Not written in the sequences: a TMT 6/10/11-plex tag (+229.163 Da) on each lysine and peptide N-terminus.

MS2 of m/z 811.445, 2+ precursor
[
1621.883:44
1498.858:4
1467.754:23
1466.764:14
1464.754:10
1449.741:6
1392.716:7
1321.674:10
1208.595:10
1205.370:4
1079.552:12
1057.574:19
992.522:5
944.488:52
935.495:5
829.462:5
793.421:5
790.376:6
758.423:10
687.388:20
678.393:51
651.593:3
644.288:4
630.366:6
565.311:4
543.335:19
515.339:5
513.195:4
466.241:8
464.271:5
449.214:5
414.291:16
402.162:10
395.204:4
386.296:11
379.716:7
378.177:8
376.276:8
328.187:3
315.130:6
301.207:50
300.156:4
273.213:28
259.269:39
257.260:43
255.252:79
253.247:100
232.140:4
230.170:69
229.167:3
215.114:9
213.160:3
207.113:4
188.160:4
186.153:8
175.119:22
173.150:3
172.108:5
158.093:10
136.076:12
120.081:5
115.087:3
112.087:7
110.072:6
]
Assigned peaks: Imm-R-NH3 (112.087), Imm-Y (136.076), y1-NH3 (158.093), y1 (175.119), int(LV) (213.160), y2-NH3 (215.114), cleaved tag (230.170), y2 (232.140), a1 (273.213), int(ADL) (300.156), b1 (301.207), int(GAAD) (315.130), int(DLV) (328.187), y3-NH3 (378.177), a2 (386.296), y3 (395.204), b2 (414.291), y4-NH3 (449.214), y4 (466.241), a3 (515.339), b3 (543.335), y5 (565.311), b4 (630.366), y6 (678.393), b5 (687.388), b6 (758.423), y7 (793.421), b7 (829.462), y9 (935.495), b8 (944.488), y10 (992.522), b9 (1057.574), y11 (1079.552), y12 (1208.595), y13 (1321.674), precursor (1621.883)
Putative peptide: AIESGAADLVAYGR
Reliability: confident
Alternative assignments: none
Mods: only the fixed ones
Molecular formula: C68[13C]4H117N18[15N]O23
Explained intensity: 57%
Protein match: 12-oxophytodienoate reductase 1 (KIW84_060012, A0A9D4VYV4)
Protein positions: 314-327
Precursor neutral mass: 1620.875 Da
Stretches of unproven order: none

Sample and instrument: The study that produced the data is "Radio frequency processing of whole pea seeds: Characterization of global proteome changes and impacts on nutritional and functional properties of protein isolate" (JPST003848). The biological source of the sample is Lathyrus oleraceus subsp. oleraceus. The sample: material: seed protein isolate. Digestion enzyme: trypsin. MS used: Q Exactive.